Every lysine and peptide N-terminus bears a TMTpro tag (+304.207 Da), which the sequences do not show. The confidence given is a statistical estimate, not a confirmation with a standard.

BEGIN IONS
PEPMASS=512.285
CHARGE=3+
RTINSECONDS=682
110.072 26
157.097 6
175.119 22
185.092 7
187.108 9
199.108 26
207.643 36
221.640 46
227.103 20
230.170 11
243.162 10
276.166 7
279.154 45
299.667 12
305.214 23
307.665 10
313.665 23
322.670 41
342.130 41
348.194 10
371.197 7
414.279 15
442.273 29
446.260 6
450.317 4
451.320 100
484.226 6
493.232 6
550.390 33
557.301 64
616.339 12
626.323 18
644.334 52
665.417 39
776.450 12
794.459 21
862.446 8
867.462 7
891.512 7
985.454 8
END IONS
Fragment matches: y1 = 451.320; y2 = 550.390; y3 = 665.417; y4 = 794.459; y5 = 891.512; y5^2 = 446.260; b1 = 442.273; b1^2 = 221.640; b2 = 557.301; b2^2 = 279.154; b3 = 644.334; b3^2 = 322.670; b4^2 = 371.197; b6 = 985.454; b6^2 = 493.232; y4-H2O = 776.450; b3-H2O = 626.323; b3-H2O^2 = 313.665; b6-H2O^2 = 484.226; a1 = 414.279; a3 = 616.339; internal SP-CO = 157.097; internal SP = 185.092; internal PE-CO = 199.108; internal PE = 227.103; internal PED = 342.130; H immonium = 110.072; whole tag = 305.214
Candidate sequences:
  HDSPEDVK (confidence 99%)
PTMs: only the fixed ones | Explained intensity: 84% | Bond coverage: 7 of 7 | Protein: Stress-induced-phosphoprotein 1 (Stip1, Q60864) | Precursor neutral mass: 1533.833 Da | Residues whose order the peaks leave open: none

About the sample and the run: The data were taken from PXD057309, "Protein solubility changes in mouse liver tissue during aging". Species: Mus musculus. The study examines how protein solubility changes in mouse liver with age, profiling soluble and insoluble (insolubilome) protein fractions. Liver tissue fractions from mice of different ages were TMT 18-plex labelled, pooled and fractionated, so each run holds all conditions. Sample conditions: run type: fraction series; material: liver; fraction: 15. Enzyme: trypsin. Fragment spectra were generated by HCD and measured on Orbitrap Exploris 480.